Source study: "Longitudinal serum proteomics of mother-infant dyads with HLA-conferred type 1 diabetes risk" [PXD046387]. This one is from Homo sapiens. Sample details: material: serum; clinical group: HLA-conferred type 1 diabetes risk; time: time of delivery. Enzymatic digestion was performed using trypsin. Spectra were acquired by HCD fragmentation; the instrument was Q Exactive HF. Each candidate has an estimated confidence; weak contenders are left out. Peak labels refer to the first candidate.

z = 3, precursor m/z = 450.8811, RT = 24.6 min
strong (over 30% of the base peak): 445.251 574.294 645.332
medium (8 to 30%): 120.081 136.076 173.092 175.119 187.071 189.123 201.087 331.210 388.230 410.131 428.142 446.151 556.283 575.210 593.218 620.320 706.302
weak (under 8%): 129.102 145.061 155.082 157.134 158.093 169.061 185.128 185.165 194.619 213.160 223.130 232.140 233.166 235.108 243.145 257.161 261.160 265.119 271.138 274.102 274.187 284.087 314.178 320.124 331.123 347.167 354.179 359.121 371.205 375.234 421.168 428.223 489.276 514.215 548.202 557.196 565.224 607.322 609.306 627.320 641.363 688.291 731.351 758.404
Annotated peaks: 120.081 Imm-F, 145.061 b2, 157.134 LA-CO internal, 158.093 y1-NH3, 169.061 GE-H2O internal, 173.092 AE-CO internal, 175.119 y1, 185.128 LA internal, 187.071 GE internal, 194.619 y4^2, 201.087 AE internal, 223.130 y5^2, 233.166 FL-CO internal, 257.161 y2-NH3, 261.160 FL internal, 271.138 GGGV internal, 274.102 b3, 274.187 y2, 314.178 y3-NH3, 320.124 GDF internal, 331.123 b4, 331.210 y3, 359.121 GEGD internal, 371.205 y4-NH3, 388.230 y4, 428.142 b5-H2O, 428.223 y5-NH3, 445.251 y5, 446.151 b5, 556.283 y6-H2O, 565.224 a6, 574.294 y6, 575.210 b6-H2O, 593.218 b6, 627.320 y7-H2O, 645.332 y7, 688.291 b7-H2O, 706.302 b7
Peptide call: SGEGDFLAEGGGVR 99%
Mods: none; Theoretical neutral mass: 1349.6212 Da; Precursor mass error: +0.2 ppm; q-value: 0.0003; From protein: Fibrinogen alpha chain (FGA, P02671); Residues: 22-35; Species: Homo sapiens; Termini: one end was not made by the enzyme